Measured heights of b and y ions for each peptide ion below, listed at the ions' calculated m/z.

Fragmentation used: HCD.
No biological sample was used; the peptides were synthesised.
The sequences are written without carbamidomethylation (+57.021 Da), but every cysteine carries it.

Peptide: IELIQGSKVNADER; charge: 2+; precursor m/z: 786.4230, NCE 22
175.119 62 y1
243.134 77 b2
304.162 999 y2
356.218 250 b3
469.302 75 b4
552.276 155 y10^2+
597.361 111 b5
604.269 149 y5
608.818 161 y11^2+
665.360 528 y12^2+
703.337 72 y6
729.881 56 y13^2+
869.509 49 b8
968.578 132 b9
975.485 371 y9
1103.544 287 y10
1268.684 693 b12

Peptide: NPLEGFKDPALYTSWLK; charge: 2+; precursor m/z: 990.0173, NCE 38
147.113 539 y1
212.103 679 b2
260.197 638 y2
325.187 999 b3
446.276 304 y3
454.230 361 b4
511.251 234 b5
533.308 471 y4
535.269 56 b10^2+
591.811 115 b11^2+
634.356 409 y5
658.320 192 b6
673.343 38 b12^2+
797.419 392 y6
901.441 303 b8
910.503 184 y7
932.996 51 y16^2+
981.540 45 y8
1069.531 216 b10
1078.593 811 y9
1182.615 137 b11
1193.620 176 y10
1321.715 126 y11
1525.805 107 y13

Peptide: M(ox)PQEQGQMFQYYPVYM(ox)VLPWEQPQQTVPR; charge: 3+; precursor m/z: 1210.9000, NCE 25
175.119 26 y1
272.172 288 y2
371.240 53 y3
472.288 28 y4
600.346 23 y5
683.349 353 y11^2+
739.891 93 y12^2+
825.458 245 y7
946.376 37 b8
953.516 145 y8
1042.535 56 y17^2+
1082.559 70 y9
1093.444 42 b9
1221.503 60 b10
1268.638 38 y10
1269.628 35 y20^2+
1365.691 999 y11
1384.566 124 b11
1478.775 156 y12
1547.629 371 b12
1577.844 25 y13
1743.750 72 b14
1887.942 17 y15

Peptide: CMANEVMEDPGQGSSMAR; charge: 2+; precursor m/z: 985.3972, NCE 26
175.119 40 y1
246.156 33 y2
292.078 58 b2
363.116 185 b3
464.229 45 y4
477.158 49 b4
606.201 199 b5
608.282 126 y6
705.269 173 b6
836.310 46 b7
890.415 999 y9
965.353 120 b8
1005.442 350 y10
1080.380 209 b9
1134.484 268 y11
1265.525 458 y12
1364.593 135 y13
1493.636 47 y14

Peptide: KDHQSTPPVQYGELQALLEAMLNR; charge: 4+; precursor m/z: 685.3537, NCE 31
175.119 62 y1
267.147 33 y4^2+
289.162 183 y2
349.167 22 b6^2+
367.187 24 y6^2+
397.693 30 b7^2+
402.246 258 y3
423.729 42 y7^2+
446.220 47 b8^2+
489.900 38 b13^3+
495.754 75 b9^2+
509.247 18 b4
527.595 65 b14^3+
533.286 370 y4
559.783 157 b10^2+
570.281 57 b15^3+
593.960 113 b16^3+
604.324 675 y5
631.655 30 b17^3+
641.315 75 b11^2+
669.826 67 b12^2+
697.326 149 b6
733.366 999 y6
734.347 815 b13^2+
790.889 252 b14^2+
846.450 669 y7
854.918 385 b15^2+
855.432 413 b23^3+
890.437 905 b16^2+
891.432 438 b8
946.979 387 b17^2+
959.534 121 y8
990.500 56 b9
1003.521 42 b18^2+
1030.571 118 y9
1068.042 61 b19^2+
1103.561 40 b20^2+
1118.559 42 b10

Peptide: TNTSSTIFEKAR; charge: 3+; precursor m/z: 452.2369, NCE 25
175.119 58 y1
187.629 13 y3^2+
216.098 480 b2
246.156 40 y2
252.150 11 y4^2+
317.146 36 b3
325.685 132 y5^2+
374.251 89 y3
382.227 64 y6^2+
432.751 85 y7^2+
476.267 427 y8^2+
503.294 138 y4
519.783 459 y9^2+
555.277 11 b10^2+
570.306 999 y10^2+
627.328 194 y11^2+
650.362 385 y5
763.446 92 y6
864.494 61 y7
951.526 87 y8
1038.558 21 y9

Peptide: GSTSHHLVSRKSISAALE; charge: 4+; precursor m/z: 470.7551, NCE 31
145.061 53 b2
148.060 999 y1
261.145 149 y2
360.675 40 b7^2+
410.209 37 b8^2+
464.257 22 b13^3+
470.199 45 b5
493.267 18 b14^3+
516.627 25 y14^3+
516.946 153 b15^3+
531.301 287 y10^2+
531.776 16 b10^2+
540.625 264 b16^3+
545.637 39 y15^3+
578.320 28 b17^3+
595.823 25 b11^2+
607.258 72 b6
639.339 25 b12^2+
695.881 47 b13^2+
720.342 41 b7
739.397 87 b14^2+
774.916 121 b15^2+
810.434 402 b16^2+
819.411 24 b8

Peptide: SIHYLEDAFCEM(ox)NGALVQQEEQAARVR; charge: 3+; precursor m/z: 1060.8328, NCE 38
175.119 411 y1
201.123 48 b2
274.187 71 y2
338.182 999 b3
501.246 175 b4
607.815 40 y10^2+
700.421 80 y6
743.372 44 b6
777.921 75 y14^2+
829.464 68 y7
834.942 44 y15^2+
858.399 49 b7
929.436 35 b8
1214.624 58 y10

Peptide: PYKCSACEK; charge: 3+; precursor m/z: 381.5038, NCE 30
147.113 456 y1
195.113 79 b3^2+
261.123 172 b2
276.155 111 y2
436.186 417 y3
441.694 176 y7^2+
507.223 323 y4
523.226 160 y8^2+
594.255 173 y5
754.286 999 y6

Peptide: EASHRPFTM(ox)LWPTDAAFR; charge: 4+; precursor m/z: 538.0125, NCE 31
175.119 183 y1
201.087 50 b2
232.634 24 y4^2+
322.187 168 y2
358.499 14 b9^3+
389.198 256 y7^2+
393.224 289 y3
458.220 29 b11^3+
463.728 157 b8^2+
464.262 645 y4
537.245 940 b9^2+
579.289 790 y5
581.279 127 b5
593.787 715 b10^2+
678.332 27 b6
680.336 435 y6
686.827 134 b11^2+
777.389 999 y7
1073.483 69 b9
1186.567 84 b10